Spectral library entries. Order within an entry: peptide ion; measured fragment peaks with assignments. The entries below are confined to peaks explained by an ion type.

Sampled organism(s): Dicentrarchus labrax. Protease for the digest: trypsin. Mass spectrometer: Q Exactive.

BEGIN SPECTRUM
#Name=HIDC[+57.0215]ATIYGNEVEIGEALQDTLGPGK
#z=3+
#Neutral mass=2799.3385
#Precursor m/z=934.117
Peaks
301.187 | 65.5 <y3>
358.208 | 86.6 <y4>
464.178 | 21.0 <YGNE internal>
471.292 | 27.7 <y5>
572.340 | 27.4 <y6>
597.244 | 21.2 <b5>
637.776 | 40.9 <b11^2>
680.280 | 35.3 <b6-H2O>
687.367 | 34.9 <y7>
698.291 | 40.2 <b6>
793.366 | 30.5 <b7-H2O>
811.375 | 88.3 <b7>
815.428 | 35.9 <y8>
928.511 | 39.9 <y9>
974.440 | 47.0 <b8>
999.545 | 41.5 <y10>
1031.461 | 22.4 <b9>
1128.592 | 21.0 <y11>
1185.611 | 100.0 <y12>
1274.547 | 45.9 <b11>
1298.697 | 23.2 <y13>
1299.700 | 23.5 <y13 iso1>
1502.650 | 37.9 <b13>
END SPECTRUM
Confidence in the match: confident